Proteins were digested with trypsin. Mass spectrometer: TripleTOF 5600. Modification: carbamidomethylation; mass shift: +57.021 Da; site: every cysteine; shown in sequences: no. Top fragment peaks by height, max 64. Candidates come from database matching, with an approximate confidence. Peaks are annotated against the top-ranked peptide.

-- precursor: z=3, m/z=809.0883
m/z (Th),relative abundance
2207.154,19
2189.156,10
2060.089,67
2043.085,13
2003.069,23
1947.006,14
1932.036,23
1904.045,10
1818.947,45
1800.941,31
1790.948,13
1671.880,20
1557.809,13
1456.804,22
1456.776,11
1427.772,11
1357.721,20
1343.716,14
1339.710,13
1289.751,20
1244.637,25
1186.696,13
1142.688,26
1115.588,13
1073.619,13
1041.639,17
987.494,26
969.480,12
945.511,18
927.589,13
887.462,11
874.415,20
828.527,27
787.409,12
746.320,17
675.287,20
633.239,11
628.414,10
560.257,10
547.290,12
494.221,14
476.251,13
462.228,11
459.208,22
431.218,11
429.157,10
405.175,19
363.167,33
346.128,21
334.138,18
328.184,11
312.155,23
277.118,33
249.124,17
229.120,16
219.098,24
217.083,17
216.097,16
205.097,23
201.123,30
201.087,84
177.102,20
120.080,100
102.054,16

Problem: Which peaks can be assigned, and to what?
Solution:
102.054	immonium E
120.080	immonium F
177.102	internal GF-28
201.087	y(2)-18
201.123	b(2)
205.097	internal GF
216.097	internal TN
217.083	internal SE
219.098	y(2)
249.124	internal FE-28
277.118	internal FE
312.155	b(3)-18
334.138	internal GFE
363.167	internal TNF
405.175	y(4)-18
459.208	b(4)
476.251	internal TNFL
494.221	y(5)
560.257	b(5)
675.287	b(6)
746.320	b(7)
874.415	b(8)
987.494	b(9)
1115.588	b(10)
1244.637	b(11)
1339.710	b(12)-18
1357.721	b(12)
1456.776	b(13)
1671.880	b(15)
1790.948	a(16)
1800.941	b(16)-18
1818.947	b(16)
1904.045	a(17)
1932.036	b(17)
2003.069	b(18)
2043.085	b(19)-17
2060.089	b(19)
2189.156	b(20)-18
2207.154	b(20)

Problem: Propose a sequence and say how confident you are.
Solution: ISEETDAKLKEIVTNFLAGFEA
Confidence: 99%

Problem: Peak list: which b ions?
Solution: b2, b4, b5, b6, b7, b8, b9, b10, b11, b12, b13, b15, b16, b17, b18, b19 and b20.